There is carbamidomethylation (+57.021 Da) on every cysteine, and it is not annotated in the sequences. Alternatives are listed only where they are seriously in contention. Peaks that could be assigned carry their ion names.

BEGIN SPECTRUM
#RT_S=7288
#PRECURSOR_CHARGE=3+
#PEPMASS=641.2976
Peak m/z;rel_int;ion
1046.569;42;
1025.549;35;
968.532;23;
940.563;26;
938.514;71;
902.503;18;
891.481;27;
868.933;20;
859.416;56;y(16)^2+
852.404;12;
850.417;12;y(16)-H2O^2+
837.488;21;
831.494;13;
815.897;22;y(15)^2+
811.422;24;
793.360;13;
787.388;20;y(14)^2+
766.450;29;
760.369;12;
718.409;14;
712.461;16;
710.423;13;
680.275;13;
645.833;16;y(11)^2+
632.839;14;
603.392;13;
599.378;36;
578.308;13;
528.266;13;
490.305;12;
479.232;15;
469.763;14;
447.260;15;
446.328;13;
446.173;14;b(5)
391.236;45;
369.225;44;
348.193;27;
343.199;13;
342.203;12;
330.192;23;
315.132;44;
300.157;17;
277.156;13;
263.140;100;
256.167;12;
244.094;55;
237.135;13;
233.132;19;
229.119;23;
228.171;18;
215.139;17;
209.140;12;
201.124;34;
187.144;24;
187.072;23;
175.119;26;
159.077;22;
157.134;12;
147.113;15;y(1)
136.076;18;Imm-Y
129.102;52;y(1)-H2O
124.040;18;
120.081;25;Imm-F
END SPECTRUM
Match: GM(+15.99)SGPADDRYAFSFSGLK (very likely)
Mods: oxidation on M2 | Molecular formula: C84H124N22O28S | Calculated monoisotopic mass: 1920.8676 Da | Matched intensity: 17% | Cleavages seen: 6 of 17 | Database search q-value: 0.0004 | Source protein: tRNA N6-adenosine threonylcarbamoyltransferase (tsaD, P9WHT7) | Protein positions: 203-220 | Protein's organism: Mycobacterium tuberculosis | Observed mass: 1920.871 Da

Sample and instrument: Organism(s): Mycobacterium tuberculosis H37Rv. The enzyme used for digestion was trypsin. Recorded on Orbitrap Eclipse.